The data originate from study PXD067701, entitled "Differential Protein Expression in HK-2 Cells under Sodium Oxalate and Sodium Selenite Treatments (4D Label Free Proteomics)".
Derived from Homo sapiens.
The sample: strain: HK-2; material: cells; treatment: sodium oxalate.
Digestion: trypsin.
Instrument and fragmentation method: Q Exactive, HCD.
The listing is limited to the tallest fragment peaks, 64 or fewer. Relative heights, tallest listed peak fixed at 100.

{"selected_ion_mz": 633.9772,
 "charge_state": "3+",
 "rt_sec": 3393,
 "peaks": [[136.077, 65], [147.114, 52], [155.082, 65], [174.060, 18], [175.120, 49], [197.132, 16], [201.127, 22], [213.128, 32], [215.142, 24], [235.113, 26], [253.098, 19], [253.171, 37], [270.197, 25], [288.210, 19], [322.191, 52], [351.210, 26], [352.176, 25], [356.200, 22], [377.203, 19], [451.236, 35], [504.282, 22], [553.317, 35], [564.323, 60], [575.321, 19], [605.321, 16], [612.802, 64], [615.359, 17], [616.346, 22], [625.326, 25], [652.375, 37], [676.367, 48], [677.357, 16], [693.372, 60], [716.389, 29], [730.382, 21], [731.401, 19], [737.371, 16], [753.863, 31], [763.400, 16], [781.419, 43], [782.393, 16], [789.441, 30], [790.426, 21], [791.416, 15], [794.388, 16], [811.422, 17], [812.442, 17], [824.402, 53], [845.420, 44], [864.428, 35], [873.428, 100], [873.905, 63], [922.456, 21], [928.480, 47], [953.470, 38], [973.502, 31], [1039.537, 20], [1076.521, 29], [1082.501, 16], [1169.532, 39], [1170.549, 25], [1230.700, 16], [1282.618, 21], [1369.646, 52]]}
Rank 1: GPPAAHSLSEEMELEFR [near certain]
Calculated monoisotopic mass: 1898.8833 Da
Mass error: +13.9 ppm
Intensity explained: 37%
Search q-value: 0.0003
Protein: Prolyl 3-hydroxylase 1 (P3H1, Q32P28)
Position in protein: 125-141
Taxon: Homo sapiens
Specificity: one end was not made by the enzyme
Order taken from the database: G1-P2, P3-A5
Ions assigned: 155.082 (b_2) | 175.120 (y_1) | 322.191 (y_2) | 451.236 (y_3) | 564.323 (y_4) | 693.372 (y_5) | 731.401 (b_8) | 753.863 (y_12^2+) | 824.402 (y_6) | 864.428 (y_15-H2O^2+) | 873.428 (y_15^2+) | 953.470 (y_7) | 1076.521 (b_11) | 1082.501 (y_8) | 1169.532 (y_9) | 1282.618 (y_10) | 1369.646 (y_11)